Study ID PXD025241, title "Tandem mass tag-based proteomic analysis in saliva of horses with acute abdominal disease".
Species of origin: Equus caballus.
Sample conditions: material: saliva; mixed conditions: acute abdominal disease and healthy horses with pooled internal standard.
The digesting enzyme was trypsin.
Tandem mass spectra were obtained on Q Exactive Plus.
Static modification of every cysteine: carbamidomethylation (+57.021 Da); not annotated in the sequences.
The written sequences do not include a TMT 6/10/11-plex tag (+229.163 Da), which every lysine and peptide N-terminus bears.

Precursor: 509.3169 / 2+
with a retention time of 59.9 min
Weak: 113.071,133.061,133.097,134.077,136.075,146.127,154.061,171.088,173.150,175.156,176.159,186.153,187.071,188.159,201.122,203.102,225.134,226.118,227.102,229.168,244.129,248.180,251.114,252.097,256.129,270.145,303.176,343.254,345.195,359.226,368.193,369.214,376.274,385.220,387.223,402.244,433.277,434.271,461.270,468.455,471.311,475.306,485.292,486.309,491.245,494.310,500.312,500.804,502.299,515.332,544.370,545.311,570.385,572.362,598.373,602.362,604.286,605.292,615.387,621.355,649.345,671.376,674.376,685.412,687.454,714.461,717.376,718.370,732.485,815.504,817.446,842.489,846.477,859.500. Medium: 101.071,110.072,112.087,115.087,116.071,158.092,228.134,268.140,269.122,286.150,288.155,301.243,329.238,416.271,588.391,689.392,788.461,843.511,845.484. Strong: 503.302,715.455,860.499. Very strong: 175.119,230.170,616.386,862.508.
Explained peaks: 175.119 = y(1), 303.176 = y(2), 402.244 = y(3), 515.332 = y(4), 602.362 = y(5), 689.392 = y(6), 345.195 = y(6)^2, 329.238 = b(1), 416.271 = b(2), 503.302 = b(3), 616.386 = b(4), 715.455 = b(5), 843.511 = b(6), 158.092 = y(1)-NH3, 286.150 = y(2)-NH3, 385.220 = y(3)-NH3, 671.376 = y(6)-H2O, 485.292 = b(3)-H2O, 598.373 = b(4)-H2O, 301.243 = a(1), 475.306 = a(3), 588.391 = a(4), 500.312 = precursor-H2O^2, 500.804 = precursor-NH3^2, 201.122 = int. SL, 228.134 = int. VQ, 270.145 = int. SSL-H2O, 288.155 = int. SSL, 387.223 = int. SSLV, 101.071 = imm(Q), 112.087 = imm(R-NH3), 230.170 = cleaved tag
Proposed peptide: VSSLVQR - firm
Elemental formula: C41[13C]4H81N12[15N]O13
Theoretical neutral mass: 1016.6181 Da
Precursor neutral mass: 1016.619 Da
Termini: one end was not made by the enzyme
Order not fixed by the main ion series: none